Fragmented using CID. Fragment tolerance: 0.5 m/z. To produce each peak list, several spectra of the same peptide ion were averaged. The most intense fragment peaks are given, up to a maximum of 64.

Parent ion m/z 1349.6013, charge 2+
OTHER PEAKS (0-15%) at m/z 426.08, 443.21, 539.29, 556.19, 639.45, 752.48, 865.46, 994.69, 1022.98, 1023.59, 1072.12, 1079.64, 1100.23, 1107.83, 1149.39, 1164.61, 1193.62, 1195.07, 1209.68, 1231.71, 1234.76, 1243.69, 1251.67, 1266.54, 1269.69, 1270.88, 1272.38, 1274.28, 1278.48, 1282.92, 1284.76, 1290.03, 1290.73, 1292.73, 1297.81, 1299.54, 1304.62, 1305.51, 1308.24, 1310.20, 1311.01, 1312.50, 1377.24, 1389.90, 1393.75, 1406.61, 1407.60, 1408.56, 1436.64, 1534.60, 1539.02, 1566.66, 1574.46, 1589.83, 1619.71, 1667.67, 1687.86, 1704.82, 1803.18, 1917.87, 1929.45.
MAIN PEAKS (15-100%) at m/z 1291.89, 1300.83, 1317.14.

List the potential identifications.
1) NPC(cam)AIPQDDLS(ph)NEGIEIIDYVDK 0.99

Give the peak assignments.
426.08 (b4-NH3), 443.21 (b4), 539.29 (b5-NH3), 556.19 (b5), 639.45 (y5), 752.48 (y6), 865.46 (y7), 994.69 (y8), 1022.98 (y18-H3PO4^2), 1023.59 (y17^2), 1072.12 (y18^2), 1079.64 (y19-H3PO4^2), 1164.61 (y10), 1193.62 (b11-H3PO4), 1195.07 (y21-H3PO4^2), 1243.69 (y22-H3PO4^2), 1300.83 (parent-H3PO4^2), 1407.60 (y12), 1408.56 (y12 M+1), 1436.64 (b13-H3PO4), 1534.60 (b13), 1589.83 (y14-H3PO4), 1687.86 (y14), 1704.82 (b15 or y15-H3PO4), 1917.87 (y16)

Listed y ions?
y5, y6, y7, y8, y10, y12, y14, y16, y17 and y18.